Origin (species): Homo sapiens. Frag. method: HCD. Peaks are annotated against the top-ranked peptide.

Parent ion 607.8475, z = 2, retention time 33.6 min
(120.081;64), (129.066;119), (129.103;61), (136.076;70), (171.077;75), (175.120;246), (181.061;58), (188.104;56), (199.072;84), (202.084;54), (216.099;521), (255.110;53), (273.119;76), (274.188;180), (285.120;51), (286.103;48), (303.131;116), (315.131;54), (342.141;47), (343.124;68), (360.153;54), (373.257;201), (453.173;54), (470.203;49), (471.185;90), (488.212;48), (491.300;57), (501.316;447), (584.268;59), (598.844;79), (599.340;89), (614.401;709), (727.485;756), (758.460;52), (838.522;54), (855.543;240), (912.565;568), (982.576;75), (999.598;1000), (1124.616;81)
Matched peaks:
mz,ion
175.120,y1+ +R
274.188,y2+ +V
373.257,y3+ +V
501.316,y4+ +Q
614.401,y5+ +L
727.485,y6+ +L
855.543,y7+ +Q
912.565,y8+ +G
999.598,y9+ +S
216.099,b2+ +TN
303.131,b3+ +S
360.153,b4+ +G
488.212,b5+ +Q
838.522,y7-NH3+
982.576,y9-NH3+
491.300,y9-H2O++
199.072,b2-NH3+
285.120,b3-H2O+
286.103,b3-NH3+
342.141,b4-H2O+
343.124,b4-NH3+
470.203,b5-H2O+
471.185,b5-NH3+
584.268,b6-NH3+
188.104,a2+
598.844,precursor-H2O++
599.340,precursor-NH3++
202.084,NS internal
255.110,SGQ-H2O internal
273.119,SGQ internal
Candidate: TNSGQLLQVVR
Match confidence: almost certain, 99%
Other contenders: n/a
Mods: none | Elemental formula: C51H91N17O17 | Precursor mass error: +2.1 ppm | Protein's organism: Homo sapiens | Measured neutral mass: 1213.680 Da | Stretches of unproven order: T1-N2